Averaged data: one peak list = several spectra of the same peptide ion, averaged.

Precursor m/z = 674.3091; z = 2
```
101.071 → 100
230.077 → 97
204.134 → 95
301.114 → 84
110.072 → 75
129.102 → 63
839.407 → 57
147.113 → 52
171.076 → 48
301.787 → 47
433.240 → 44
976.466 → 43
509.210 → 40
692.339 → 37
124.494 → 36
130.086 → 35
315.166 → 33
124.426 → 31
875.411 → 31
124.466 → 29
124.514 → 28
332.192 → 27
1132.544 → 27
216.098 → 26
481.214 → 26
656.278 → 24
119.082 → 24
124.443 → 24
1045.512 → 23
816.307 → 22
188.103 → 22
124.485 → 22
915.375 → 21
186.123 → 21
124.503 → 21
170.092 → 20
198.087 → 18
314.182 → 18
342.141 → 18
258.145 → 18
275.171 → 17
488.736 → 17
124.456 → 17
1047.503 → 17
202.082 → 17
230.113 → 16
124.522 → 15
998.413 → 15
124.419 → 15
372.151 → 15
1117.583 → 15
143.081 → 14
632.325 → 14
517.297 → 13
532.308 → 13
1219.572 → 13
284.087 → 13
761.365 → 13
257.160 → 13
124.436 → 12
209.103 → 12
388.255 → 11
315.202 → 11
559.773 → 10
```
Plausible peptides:
#1 NDAAHFC[Carbamidomethyl]VTQGK: 99%
Modifications: carbamidomethylation on C7 | Formula: C56H86N18O19S | Matched intensity: 63%
Peak assignments:
```
101.071 → 100 "imm(Q)"
230.077 → 97 "b2+"
204.134 → 95 "y2+"
301.114 → 84 "b3+"
110.072 → 75 "imm(H)"
129.102 → 63 "y1-H2O+"
839.407 → 57 "y7+"
147.113 → 52 "y1+"
171.076 → 48 "unassigned"
301.787 → 47 "unassigned"
433.240 → 44 "y4+"
976.466 → 43 "y8+"
509.210 → 40 "b5+"
692.339 → 37 "y6+"
124.494 → 36 "unassigned"
130.086 → 35 "y1-NH3+"
315.166 → 33 "y3-NH3+"
124.426 → 31 "unassigned"
875.411 → 31 "unassigned"
124.466 → 29 "unassigned"
124.514 → 28 "unassigned"
332.192 → 27 "y3+"
1132.544 → 27 "unassigned"
216.098 → 26 "unassigned"
481.214 → 26 "a5+"
656.278 → 24 "b6+"
119.082 → 24 "unassigned"
124.443 → 24 "unassigned"
1045.512 → 23 "unassigned"
816.307 → 22 "b7+"
188.103 → 22 "unassigned"
124.485 → 22 "unassigned"
915.375 → 21 "b8+"
186.123 → 21 "y2-H2O+"
124.503 → 21 "unassigned"
170.092 → 20 "unassigned"
198.087 → 18 "unassigned"
314.182 → 18 "y3-H2O+"
342.141 → 18 "unassigned"
258.145 → 18 "unassigned"
275.171 → 17 "unassigned"
488.736 → 17 "y8++"
124.456 → 17 "unassigned"
1047.503 → 17 "y9+"
202.082 → 17 "a2+"
230.113 → 16 "internal-TQ"
124.522 → 15 "unassigned"
998.413 → 15 "b9-H2O+"
124.419 → 15 "unassigned"
372.151 → 15 "b4+"
1117.583 → 15 "unassigned"
143.081 → 14 "internal-AA"
632.325 → 14 "unassigned"
517.297 → 13 "unassigned"
532.308 → 13 "y5+"
1219.572 → 13 "unassigned"
284.087 → 13 "b3-NH3+"
761.365 → 13 "unassigned"
257.160 → 13 "unassigned"
124.436 → 12 "unassigned"
209.103 → 12 "internal-AH"
388.255 → 11 "unassigned"
315.202 → 11 "unassigned"
559.773 → 10 "y10++"
```

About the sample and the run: The sample material stems from Escherichia coli. Fragmentation technique: HCD.